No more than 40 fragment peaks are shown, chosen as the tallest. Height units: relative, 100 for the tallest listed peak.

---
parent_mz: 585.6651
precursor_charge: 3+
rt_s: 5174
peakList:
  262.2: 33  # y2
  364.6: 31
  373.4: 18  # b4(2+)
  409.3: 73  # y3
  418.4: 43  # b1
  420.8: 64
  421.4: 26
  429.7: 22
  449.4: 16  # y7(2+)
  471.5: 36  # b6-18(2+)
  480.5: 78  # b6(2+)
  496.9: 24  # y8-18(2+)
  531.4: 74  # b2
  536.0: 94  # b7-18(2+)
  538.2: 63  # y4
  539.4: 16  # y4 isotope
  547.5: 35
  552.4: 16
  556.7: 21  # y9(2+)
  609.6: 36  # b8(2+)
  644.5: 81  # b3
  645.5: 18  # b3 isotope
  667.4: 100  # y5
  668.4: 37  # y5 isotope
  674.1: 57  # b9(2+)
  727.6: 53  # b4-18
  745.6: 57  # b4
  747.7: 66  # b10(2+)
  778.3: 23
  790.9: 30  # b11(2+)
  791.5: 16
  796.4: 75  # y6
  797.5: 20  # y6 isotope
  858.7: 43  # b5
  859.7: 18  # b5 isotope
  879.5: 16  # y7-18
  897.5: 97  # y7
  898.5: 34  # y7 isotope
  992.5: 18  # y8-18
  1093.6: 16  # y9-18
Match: [+304.2054]-LLLTLTEEEFSR
Probability: 99%
Could also be: -
PTMs: an iTRAQ 8-plex tag on the N-terminus | Molecular formula: C72[13C]7H131N18[15N]O25 | Calculated monoisotopic mass: 1753.9769 Da | Mass error: -1.9 ppm | Share of listed intensity explained: 86% | Cleavages seen: 11 of 11 | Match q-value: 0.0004 | Measured neutral mass: 1753.973 Da | Stretches of unproven order: none

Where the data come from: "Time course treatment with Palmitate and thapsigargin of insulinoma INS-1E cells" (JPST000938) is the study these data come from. The origin of the sample is Rattus rattus. The sample: material: INS-1E insulinoma cells; strain: INS-1E. Cleaved with trypsin. For these measurements the instrument was LTQ Orbitrap Velos and fragmentation was done by CID. Fragment tolerance: 0.5 m/z.